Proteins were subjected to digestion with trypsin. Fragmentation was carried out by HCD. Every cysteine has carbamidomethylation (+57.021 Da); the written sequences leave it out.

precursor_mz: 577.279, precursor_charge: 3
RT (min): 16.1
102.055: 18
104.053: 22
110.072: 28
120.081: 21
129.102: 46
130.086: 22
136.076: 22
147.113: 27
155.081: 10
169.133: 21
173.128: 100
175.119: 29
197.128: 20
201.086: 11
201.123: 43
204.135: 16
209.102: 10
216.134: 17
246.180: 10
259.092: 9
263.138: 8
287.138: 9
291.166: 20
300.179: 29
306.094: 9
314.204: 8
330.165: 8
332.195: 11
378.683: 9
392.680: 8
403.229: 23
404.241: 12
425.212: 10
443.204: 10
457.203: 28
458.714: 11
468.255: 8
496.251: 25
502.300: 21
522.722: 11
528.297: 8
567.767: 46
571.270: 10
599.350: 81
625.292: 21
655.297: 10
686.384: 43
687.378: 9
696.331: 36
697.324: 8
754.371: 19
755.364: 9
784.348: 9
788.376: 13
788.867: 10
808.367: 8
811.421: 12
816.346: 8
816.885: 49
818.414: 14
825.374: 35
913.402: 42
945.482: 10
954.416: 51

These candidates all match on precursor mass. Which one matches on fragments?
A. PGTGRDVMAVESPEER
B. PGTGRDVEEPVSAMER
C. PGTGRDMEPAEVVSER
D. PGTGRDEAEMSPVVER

PGTGRDEAEMSPVVER, labeled D. Matches (b and y ions) = 5 for A, 4 for B, 4 for C and 14 for D.

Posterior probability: 0.99
Fragment matches: y5 at 599.35; y15²⁺ at 816.89; y6 at 686.38; b9 at 913.40; y5²⁺ at 300.18; y1 at 175.12; b9²⁺ at 457.20; y3 at 403.23; Imm-M at 104.05; y4 at 502.30; Imm-E at 102.06; y14²⁺ at 788.38; b10²⁺ at 522.72; b13-H2O²⁺ at 655.30; prec-H2O³⁺ at 571.27; b2 at 155.08; b8 at 784.35; y2-NH3 at 287.14; b8²⁺ at 392.68; y15-NH3²⁺ at 808.37